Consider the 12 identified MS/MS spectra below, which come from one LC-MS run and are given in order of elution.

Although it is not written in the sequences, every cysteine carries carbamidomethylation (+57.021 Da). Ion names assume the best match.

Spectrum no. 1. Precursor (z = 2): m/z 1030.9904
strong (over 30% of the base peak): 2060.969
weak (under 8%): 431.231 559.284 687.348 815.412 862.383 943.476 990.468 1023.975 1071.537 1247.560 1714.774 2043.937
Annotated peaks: 431.231 (y3+), 559.284 (y4+), 687.348 (y5+), 815.412 (y6+), 862.383 (b7+), 943.476 (y7+), 990.468 (b8+), 1071.537 (y8+), 2060.969 (precursor+)
Proposed sequence: SLFEEQQQQQQQQQQR, strong, 90%
Calculated mass: 2059.9671 Da
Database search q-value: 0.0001

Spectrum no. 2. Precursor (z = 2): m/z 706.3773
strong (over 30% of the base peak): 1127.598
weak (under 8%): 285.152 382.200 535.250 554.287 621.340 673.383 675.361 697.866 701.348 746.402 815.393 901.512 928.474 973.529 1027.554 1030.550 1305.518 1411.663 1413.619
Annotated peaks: 285.152 (b3+), 675.361 (y7+), 697.866 (precursor-NH3++), 746.402 (y8+), 973.529 (y11+), 1030.550 (y12+), 1127.598 (y13+)
Proposed sequence: NGIPGGGIATGAEGIK, strong, 90%
Calculated mass: 1410.7467 Da
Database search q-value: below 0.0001

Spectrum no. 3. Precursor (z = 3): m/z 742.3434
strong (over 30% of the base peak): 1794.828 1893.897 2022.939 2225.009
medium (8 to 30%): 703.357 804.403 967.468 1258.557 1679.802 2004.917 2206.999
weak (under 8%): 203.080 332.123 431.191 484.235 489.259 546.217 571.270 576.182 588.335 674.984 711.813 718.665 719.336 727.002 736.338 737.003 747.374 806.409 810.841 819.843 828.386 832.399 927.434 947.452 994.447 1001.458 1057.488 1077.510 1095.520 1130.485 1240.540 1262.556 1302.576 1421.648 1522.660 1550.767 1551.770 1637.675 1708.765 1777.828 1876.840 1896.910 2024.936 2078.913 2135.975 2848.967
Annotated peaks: 203.080 (b2+), 332.123 (b3+), 431.191 (b4+), 484.235 (y9++), 489.259 (y5+), 546.217 (b5+), 588.335 (y6+), 674.984 (y18+++), 703.357 (y7+), 718.665 (y19+++), 736.338 (precursor-H2O+++), 804.403 (y8+), 810.841 (b14-NH3++), 947.452 (y17++), 967.468 (y9+), 1001.458 (b9+), 1077.510 (y19++), 1095.520 (y10+), 1130.485 (b10+), 1240.540 (b11-H2O+), 1258.557 (b11+), 1421.648 (b12+), 1522.660 (b13+), 1550.767 (y14+), 1551.770 (y14+ M+1), 1637.675 (b14+), 1679.802 (y15+), 1777.828 (y16-NH3+), 1794.828 (y16+), 1876.840 (y17-NH3+), 1893.897 (y17+), 2004.917 (y18-H2O+), 2022.939 (y18+), 2078.913 (b19+), 2135.975 (y19-H2O+), 2225.009 (precursor+)
Proposed sequence: AMEVDEKPTEQYTDVGGLDK, very strong, 99%
Calculated mass: 2224.0205 Da
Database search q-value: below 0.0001

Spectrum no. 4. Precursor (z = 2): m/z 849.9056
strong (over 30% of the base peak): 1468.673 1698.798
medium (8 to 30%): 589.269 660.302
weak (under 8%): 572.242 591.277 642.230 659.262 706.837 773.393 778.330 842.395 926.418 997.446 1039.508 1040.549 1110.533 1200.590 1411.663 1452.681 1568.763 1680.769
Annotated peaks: 572.242 (y5-NH3+), 589.269 (y5+), 642.230 (b6-NH3+), 659.262 (b6+), 660.302 (y6+), 773.393 (y7+), 926.418 (b9+), 1039.508 (b10+), 1040.549 (y10+), 1110.533 (b11+), 1200.590 (y11+), 1411.663 (y13+), 1468.673 (y14+), 1698.798 (precursor+)
Proposed sequence: MVGPNCPGIIAPGQCK, strong, 90%
Calculated mass: 1697.8052 Da
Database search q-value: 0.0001

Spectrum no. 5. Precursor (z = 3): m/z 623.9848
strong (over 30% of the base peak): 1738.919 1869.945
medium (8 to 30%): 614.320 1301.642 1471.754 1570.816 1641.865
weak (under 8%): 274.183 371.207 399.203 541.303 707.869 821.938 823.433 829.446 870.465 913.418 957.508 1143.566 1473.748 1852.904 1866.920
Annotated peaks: 274.183 (y2+), 371.207 (a4+), 399.203 (b4+), 614.320 (y5+), 707.869 (y12++), 829.446 (y7+), 957.508 (y8+), 1143.566 (y9+), 1301.642 (y11+), 1471.754 (y13+), 1570.816 (y14+), 1641.865 (y15+), 1738.919 (y16+), 1869.945 (precursor+)
Proposed sequence: MPAVGLGTWQSKPNEVR, very strong, 99%
Calculated mass: 1868.9567 Da
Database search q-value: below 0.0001

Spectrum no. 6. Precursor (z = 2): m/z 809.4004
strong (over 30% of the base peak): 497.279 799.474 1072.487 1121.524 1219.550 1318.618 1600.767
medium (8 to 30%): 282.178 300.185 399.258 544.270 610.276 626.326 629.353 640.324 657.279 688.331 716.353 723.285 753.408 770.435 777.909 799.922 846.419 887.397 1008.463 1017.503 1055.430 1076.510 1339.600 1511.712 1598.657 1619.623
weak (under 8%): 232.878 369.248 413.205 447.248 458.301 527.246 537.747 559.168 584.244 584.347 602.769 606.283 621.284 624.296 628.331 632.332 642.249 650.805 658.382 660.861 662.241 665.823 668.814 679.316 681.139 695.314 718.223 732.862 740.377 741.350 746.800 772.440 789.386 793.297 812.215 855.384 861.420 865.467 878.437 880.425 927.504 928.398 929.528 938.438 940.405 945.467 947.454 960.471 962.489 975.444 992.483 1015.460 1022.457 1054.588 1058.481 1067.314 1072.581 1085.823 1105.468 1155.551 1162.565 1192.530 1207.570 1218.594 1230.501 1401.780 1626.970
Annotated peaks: 282.178 (b3-H2O+), 399.258 (b4+), 497.279 (y5+), 610.276 (y11++), 626.326 (y6+), 650.805 (y12-H2O++), 716.353 (y13++), 740.377 (y7+), 861.420 (b8-NH3+), 878.437 (b8+), 887.397 (y8+), 975.444 (b9-NH3+), 992.483 (b9+), 1015.460 (y9+), 1072.487 (y10+), 1121.524 (b10+), 1155.551 (y11-CH4SO+), 1218.594 (b11+), 1219.550 (y11+), 1318.618 (y12+)
Proposed sequence: VSLVFGQM(ox)NEPPGAR, very strong, 99%
Calculated mass: 1616.7981 Da
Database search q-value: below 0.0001

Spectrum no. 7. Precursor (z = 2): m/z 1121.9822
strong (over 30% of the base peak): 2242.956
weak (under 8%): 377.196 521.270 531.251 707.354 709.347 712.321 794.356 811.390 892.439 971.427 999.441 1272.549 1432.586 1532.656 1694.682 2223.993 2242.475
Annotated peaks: 377.196 (y3+), 531.251 (b5-H2O+), 707.354 (y7+), 712.321 (b6+), 794.356 (b7-NH3+), 811.390 (b7+), 971.427 (b8+), 999.441 (y9+), 1272.549 (y12+), 1432.586 (y13+), 1694.682 (b15+), 2242.956 (precursor+)
Proposed sequence: GYNTLYVCGTDEYGTATETK, strong, 90%
Calculated mass: 2241.9736 Da
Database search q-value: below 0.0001

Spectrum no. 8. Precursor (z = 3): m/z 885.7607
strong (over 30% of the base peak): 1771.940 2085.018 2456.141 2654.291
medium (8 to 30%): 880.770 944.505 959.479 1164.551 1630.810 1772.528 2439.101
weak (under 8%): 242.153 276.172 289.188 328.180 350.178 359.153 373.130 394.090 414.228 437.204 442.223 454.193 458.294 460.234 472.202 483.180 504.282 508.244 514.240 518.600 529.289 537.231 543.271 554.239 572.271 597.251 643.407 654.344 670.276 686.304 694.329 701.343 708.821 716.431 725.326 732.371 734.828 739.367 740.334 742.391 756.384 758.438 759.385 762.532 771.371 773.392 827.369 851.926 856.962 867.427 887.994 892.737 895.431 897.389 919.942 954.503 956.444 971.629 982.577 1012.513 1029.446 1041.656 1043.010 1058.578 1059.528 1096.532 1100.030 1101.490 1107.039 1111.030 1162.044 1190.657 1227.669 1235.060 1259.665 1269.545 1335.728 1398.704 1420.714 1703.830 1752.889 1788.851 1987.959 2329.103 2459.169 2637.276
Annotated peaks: 328.180 (b3+), 373.130 (internal EDQ), 458.294 (y4+), 472.202 (internal VEDQ), 529.289 (y10++), 554.239 (b5-NH3+), 643.407 (y6+), 739.367 (b7+), 758.438 (y7+), 867.427 (b8+), 944.505 (y9+), 1043.010 (y22++), 1107.039 (y23++), 1164.551 (y24++), 1259.665 (y12+), 1630.810 (y17+), 1788.851 (y19+), 1987.959 (y21+), 2085.018 (y22+), 2439.101 (y25-H2O+)
Proposed sequence: VVEDQPAQSAGGDAAAMLGEDGKPLTK, very strong, 99%
Calculated mass: 2654.2858 Da
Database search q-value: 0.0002

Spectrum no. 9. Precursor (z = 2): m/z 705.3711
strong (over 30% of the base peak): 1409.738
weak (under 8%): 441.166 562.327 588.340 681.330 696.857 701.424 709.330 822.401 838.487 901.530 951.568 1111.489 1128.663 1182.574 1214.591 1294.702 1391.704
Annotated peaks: 441.166 (b5-H2O+), 562.327 (y11++), 588.340 (y6+), 696.857 (precursor-NH3++), 701.424 (y7+), 709.330 (b7+), 822.401 (b8+), 838.487 (y8+), 951.568 (y9+), 1294.702 (y13+), 1409.738 (precursor+)
Proposed sequence: DGNTALHLAATLGR, strong, 90%
Calculated mass: 1408.7423 Da
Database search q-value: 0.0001

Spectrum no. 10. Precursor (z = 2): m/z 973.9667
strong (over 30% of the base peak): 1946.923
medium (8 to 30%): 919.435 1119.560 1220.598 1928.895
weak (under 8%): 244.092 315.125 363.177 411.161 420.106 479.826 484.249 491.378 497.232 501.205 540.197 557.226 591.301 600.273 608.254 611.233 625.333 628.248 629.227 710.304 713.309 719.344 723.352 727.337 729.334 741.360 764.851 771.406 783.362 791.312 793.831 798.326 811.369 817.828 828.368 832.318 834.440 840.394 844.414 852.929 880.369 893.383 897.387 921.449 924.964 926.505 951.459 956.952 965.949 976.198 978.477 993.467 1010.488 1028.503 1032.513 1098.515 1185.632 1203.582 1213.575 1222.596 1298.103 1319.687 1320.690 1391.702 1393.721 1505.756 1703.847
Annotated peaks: 244.092 (b2+), 315.125 (b3+), 363.177 (y3+), 540.197 (b5-NH3+), 557.226 (b5+), 611.233 (b6-NH3+), 710.304 (b7-NH3+), 727.337 (b7+), 811.369 (b8-NH3+), 919.435 (y8+), 1010.488 (b10-H2O+), 1028.503 (b10+), 1032.513 (y9+), 1098.515 (b11-NH3+), 1119.560 (y10+), 1203.582 (y11-NH3+), 1220.598 (y11+), 1319.687 (y12+), 1320.690 (y12+ M+1), 1703.847 (y16+), 1946.923 (precursor+)
Proposed sequence: DQAQNAVTSLSNQNLMGR, very strong, 99%
Calculated mass: 1945.9276 Da
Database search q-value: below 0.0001

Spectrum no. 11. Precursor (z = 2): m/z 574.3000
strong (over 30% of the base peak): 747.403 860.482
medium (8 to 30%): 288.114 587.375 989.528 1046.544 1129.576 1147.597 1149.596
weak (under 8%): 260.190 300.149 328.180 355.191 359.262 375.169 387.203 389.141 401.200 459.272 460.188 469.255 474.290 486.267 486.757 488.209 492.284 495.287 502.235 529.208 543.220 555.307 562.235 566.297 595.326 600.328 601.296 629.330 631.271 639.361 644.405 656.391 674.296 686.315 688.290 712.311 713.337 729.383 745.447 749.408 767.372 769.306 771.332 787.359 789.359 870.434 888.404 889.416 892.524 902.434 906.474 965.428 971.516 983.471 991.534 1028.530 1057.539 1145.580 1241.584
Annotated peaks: 260.190 (y2+), 288.114 (b3+), 359.262 (y3+), 387.203 (internal ICL), 401.200 (b4+), 474.290 (y4+), 486.267 (y8-H2O++), 486.757 (y8-NH3++), 543.220 (b5-H2O+), 587.375 (y5+), 729.383 (y6-H2O+), 747.403 (y6+), 771.332 (b7-H2O+), 860.482 (y7+), 888.404 (b8+), 971.516 (y8-H2O+), 983.471 (b9-H2O+), 989.528 (y8+), 1028.530 (y9-H2O+), 1046.544 (y9+), 1147.597 (precursor+)
Proposed sequence: TGEICLDVLK, very strong, 99%
Calculated mass: 1146.5955 Da
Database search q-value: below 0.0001

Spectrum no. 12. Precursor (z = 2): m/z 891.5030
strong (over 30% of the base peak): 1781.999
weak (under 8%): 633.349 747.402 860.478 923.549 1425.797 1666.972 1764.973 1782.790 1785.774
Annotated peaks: 633.349 (y6+), 747.402 (y7+), 860.478 (y8+), 1425.797 (y13+), 1666.972 (y15+), 1781.999 (precursor+)
Proposed sequence: DLKPQNLLINTSGQLK, strong, 90%
Calculated mass: 1781.0047 Da
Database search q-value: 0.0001

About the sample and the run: The sample was sourced from Periconia digitata. Sample conditions: strain: Y3 (CNCM I-4278); material: mycelium. The proteins were cleaved with trypsin. Tandem mass spectra were obtained on timsTOF Pro.